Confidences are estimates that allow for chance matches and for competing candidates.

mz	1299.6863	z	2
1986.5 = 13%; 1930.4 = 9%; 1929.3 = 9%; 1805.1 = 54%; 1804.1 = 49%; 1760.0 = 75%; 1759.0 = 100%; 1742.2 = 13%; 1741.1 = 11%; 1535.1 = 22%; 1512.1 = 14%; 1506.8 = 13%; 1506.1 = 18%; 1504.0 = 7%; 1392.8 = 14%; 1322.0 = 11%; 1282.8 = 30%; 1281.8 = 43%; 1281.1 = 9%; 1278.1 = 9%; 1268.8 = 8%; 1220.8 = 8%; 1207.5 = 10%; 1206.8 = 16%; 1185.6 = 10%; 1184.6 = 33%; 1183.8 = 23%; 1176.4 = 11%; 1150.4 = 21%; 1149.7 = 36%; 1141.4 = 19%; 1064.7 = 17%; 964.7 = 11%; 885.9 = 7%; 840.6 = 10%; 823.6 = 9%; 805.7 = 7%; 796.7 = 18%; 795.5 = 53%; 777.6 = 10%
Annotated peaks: y7+ = 795.5, y10+ +PGD = 1064.7, y11+ +R = 1220.8, y12+ +T = 1322.0, y13+ +A = 1392.8, y14+ +L = 1506.1, y17+ +PGV = 1759.0, y19+ +GL = 1929.3, y20+ +G = 1986.5, y23++ +PQS = 1149.7, b9+ = 840.6, b13+ = 1206.8, b14+ +A = 1278.1, b16+ +TR = 1535.1, b19+ +PGD = 1804.1, b24++ = 1176.4, y7-H2O+ = 777.6, y17-H2O+ = 1741.1, b9-NH3+ = 823.6, y17-H2O+ isotope = 1742.2, y17+ isotope = 1760.0, b19+ isotope = 1805.1, y19+ isotope = 1930.4
Sequences that fit: {"SVNPQSGGLPGVLATRPGDFGLTETK": "90%"}
Molecular formula: C113H184N32O38
Calculated mass: 2597.3449 Da
Matched intensity: 67%
Bonds covered: 11 of 25
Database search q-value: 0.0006
Termini: one end was not made by the enzyme
Stretches of unproven order: S1-N3, P4-S6, G8-L9, P10-V12, P17-D19, F20-E24, T25-K26

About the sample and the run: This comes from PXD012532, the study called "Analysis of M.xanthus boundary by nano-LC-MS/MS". The biological source of the sample is Myxococcus xanthus DK 1622. Sample conditions: strain: DK1622; material: colony cells from interaction zone; medium: CTT agar (1.5%); pairing: wild type with wild type (non-boundary); genotype: wild type. Enzyme used for proteolysis: trypsin. For these measurements the instrument was LTQ Orbitrap Velos and fragmentation was done by CID. Fragment m/z values are accurate only to about 0.5.